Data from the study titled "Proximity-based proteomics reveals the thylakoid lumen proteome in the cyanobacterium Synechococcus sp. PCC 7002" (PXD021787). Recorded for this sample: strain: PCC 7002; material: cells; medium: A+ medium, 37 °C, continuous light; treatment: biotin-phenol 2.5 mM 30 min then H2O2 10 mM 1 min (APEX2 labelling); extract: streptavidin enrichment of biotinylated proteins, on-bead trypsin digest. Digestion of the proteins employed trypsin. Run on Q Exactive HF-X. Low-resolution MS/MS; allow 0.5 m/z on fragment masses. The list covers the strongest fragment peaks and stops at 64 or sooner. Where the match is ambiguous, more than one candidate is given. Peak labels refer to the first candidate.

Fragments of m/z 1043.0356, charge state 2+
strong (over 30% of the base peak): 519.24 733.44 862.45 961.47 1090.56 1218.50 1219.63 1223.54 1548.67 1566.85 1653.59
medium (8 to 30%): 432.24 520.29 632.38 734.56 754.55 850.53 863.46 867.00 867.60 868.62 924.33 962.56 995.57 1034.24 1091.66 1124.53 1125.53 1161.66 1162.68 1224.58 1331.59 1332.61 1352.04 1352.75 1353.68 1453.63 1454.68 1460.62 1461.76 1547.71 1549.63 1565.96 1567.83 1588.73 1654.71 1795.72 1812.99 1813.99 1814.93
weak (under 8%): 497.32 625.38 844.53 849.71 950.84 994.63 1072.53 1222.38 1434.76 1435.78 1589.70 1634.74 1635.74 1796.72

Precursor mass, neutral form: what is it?
First m/z − 1.00728, then × 2: 2084.057 Da.

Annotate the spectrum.
| m/z | ion |
|---|---|
| 432.24 | y3+ |
| 519.24 | y4+ |
| 632.38 | y5+ |
| 733.44 | y6+ |
| 862.45 | y7+ |
| 961.47 | y8+ |
| 1090.56 | y9+ |
| 1161.66 | y10+ |
| 1218.50 | y11+ |
| 1331.59 | y12+ |
| 1460.62 | y13+ |
| 1588.73 | y14+ |
| 950.84 | y17++ |
| 497.32 | b5+ |
| 625.38 | b6+ |
| 754.55 | b7+ |
| 867.60 | b8+ |
| 924.33 | b9+ |
| 995.57 | b10+ |
| 1124.53 | b11+ |
| 1223.54 | b12+ |
| 1352.75 | b13+ |
| 1453.63 | b14+ |
| 1566.85 | b15+ |
| 1653.59 | b16+ |
| 1813.99 | b17+ |
| 844.53 | y7-H2O+ |
| 1072.53 | y9-H2O+ |
| 849.71 | b8-H2O+ |
| 850.53 | b8-NH3+ |
| 1435.78 | b14-H2O+ |
| 1635.74 | b16-H2O+ |
| 1034.24 | parent-H2O++ |
| 520.29 | y4+ isotope |
| 734.56 | y6+ isotope |
| 863.46 | y7+ isotope |
| 868.62 | b8+ isotope |
| 962.56 | y8+ isotope |
| 1091.66 | y9+ isotope |
| 1125.53 | b11+ isotope |
| 1162.68 | y10+ isotope |
| 1219.63 | y11+ isotope |
| 1224.58 | b12+ isotope |
| 1332.61 | y12+ isotope |
| 1353.68 | b13+ isotope |
| 1454.68 | b14+ isotope |
| 1461.76 | y13+ isotope |
| 1567.83 | b15+ isotope |
| 1589.70 | y14+ isotope |
| 1654.71 | b16+ isotope |
| 1814.93 | b17+ isotope |

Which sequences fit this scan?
{"AIAQLQELGAEVETISC[+57.0215]PR": 0.99}